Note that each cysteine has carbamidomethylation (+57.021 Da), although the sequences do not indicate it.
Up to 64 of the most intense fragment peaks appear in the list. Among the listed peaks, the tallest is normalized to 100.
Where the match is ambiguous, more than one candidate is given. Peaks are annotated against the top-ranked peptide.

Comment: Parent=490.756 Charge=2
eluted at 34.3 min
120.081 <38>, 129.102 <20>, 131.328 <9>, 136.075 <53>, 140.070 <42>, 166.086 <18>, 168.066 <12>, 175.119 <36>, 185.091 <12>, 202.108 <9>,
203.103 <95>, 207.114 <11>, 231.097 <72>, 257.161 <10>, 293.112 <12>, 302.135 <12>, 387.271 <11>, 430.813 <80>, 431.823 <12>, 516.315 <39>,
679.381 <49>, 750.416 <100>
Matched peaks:
175.12 y(1)+ +R
387.27 y(3)+ +LV
516.32 y(4)+ +E
679.38 y(5)+ +Y
750.42 y(6)+ +A
231.10 b(2)+ +TE
302.14 b(3)+ +A
257.16 y(2)-NH3+
203.10 a(2)+
293.11 internal-YE
136.08 Imm-Y
Candidate sequences:
  TEAYELVR [0.99]
Modified residues: none; Calculated mass: 979.4975 Da; Backbone bonds with an ion: 5 of 7; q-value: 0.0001; Precursor neutral mass: 979.497 Da; Residues whose order the peaks leave open: T1-E2, L6-V7

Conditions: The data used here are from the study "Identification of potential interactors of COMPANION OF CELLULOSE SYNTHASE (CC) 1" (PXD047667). The analysed material came from Arabidopsis thaliana. Sample details: material: seedlings; time: 10 days growth; medium: liquid half-strength Murashige and Skoog with 1% sucrose; extract: microsomal fraction, anti-GFP immunoprecipitation. The digest was prepared with trypsin. Fragment spectra were generated by HCD and measured on Q Exactive HF.